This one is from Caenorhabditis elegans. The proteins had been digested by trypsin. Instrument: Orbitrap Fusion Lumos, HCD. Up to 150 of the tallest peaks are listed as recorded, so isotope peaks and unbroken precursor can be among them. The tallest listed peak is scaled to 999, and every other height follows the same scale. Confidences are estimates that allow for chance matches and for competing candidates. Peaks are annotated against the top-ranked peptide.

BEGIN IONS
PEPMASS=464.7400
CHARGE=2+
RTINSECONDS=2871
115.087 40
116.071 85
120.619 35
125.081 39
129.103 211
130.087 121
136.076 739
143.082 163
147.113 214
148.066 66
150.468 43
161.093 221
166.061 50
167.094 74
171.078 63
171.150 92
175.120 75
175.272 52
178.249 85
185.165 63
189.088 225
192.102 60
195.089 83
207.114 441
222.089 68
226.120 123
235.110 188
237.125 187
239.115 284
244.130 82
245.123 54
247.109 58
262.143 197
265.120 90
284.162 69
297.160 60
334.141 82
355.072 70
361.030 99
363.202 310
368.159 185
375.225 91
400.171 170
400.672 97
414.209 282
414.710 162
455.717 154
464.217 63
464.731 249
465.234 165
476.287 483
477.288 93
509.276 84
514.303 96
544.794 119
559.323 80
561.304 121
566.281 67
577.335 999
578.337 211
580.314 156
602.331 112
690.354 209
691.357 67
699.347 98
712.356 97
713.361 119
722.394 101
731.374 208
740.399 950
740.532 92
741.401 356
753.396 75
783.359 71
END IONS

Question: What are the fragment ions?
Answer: y1 175.12, y3 363.20, y4 476.29, y5 577.34, y6 740.40, b2 189.09, b5 566.28, y2-NH3 245.12, y5-H2O 559.32, y6-H2O 722.39, b2-H2O 171.08, b3-H2O 334.14, a2 161.09, TY-CO internal 237.13, TY-H2O internal 247.11, TY internal 265.12, Y immonium 136.08, y4 iso1 477.29, y5 iso1 578.34, y6 iso1 741.40

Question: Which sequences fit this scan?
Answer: STYTLTSR (99%)

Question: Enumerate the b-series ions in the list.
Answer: b2 and b5.